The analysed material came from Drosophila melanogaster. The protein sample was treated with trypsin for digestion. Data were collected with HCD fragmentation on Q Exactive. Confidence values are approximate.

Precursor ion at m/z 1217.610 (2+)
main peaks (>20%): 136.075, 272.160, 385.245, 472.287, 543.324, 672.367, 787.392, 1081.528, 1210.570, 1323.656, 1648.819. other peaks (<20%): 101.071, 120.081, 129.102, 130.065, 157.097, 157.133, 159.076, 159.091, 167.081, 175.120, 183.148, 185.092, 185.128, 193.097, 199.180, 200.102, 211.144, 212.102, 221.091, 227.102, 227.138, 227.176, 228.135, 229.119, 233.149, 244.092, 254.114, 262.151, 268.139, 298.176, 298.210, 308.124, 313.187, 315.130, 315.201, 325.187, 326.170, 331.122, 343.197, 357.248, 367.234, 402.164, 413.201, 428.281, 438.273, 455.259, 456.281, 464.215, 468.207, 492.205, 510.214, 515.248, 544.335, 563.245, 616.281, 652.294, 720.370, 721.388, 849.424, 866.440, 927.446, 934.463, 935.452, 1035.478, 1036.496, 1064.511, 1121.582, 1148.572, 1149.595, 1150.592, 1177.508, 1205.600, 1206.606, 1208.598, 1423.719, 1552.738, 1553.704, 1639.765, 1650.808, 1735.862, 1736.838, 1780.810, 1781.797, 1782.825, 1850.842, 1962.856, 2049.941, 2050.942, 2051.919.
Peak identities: 175.120 y1+ | 262.151 y2+ | 472.287 y4+ | 543.324 y5+ | 672.367 y6+ | 787.392 y7+ | 934.463 y8+ | 1081.528 y9+ | 1210.570 y10+ | 1323.656 y11+ | 1648.819 y14+ | 1735.862 y15+ | 159.076 b2+ | 272.160 b3+ | 385.245 b4+ | 456.281 b5+ | 455.259 y4-NH3+ | 1064.511 y9-NH3+ | 367.234 b4-H2O+ | 438.273 b5-H2O+ | 357.248 a4+ | 1208.598 precursor-H2O++ | 157.097 internal SP-CO | 157.133 internal AL-CO | 167.081 internal SP-H2O | 183.148 internal PI-CO | 185.092 internal SP | 185.128 internal AL | 199.180 internal LI-CO | 200.102 internal AQ | 211.144 internal PI | 227.102 internal PE | 227.176 internal LI | 229.119 internal EV | 244.092 internal QD | 298.176 internal PIS | 298.210 internal ALI | 313.187 internal IAQ | 315.130 internal AQD | 326.170 internal PEV | 331.122 internal QDS | 402.164 internal AQDS | 413.201 internal SPEV | 101.071 imm. Q | 120.081 imm. F
Top candidate: SALIAQDSPEVLEFFDEAPISR (99%)
Modified residues: none
Intensity explained: 59%
Observed mass: 2433.205 Da
Cleavage: one end was not made by the enzyme
Order not shown by the fragments: S1-A2, Q6-D7, P9-V11, P19-I20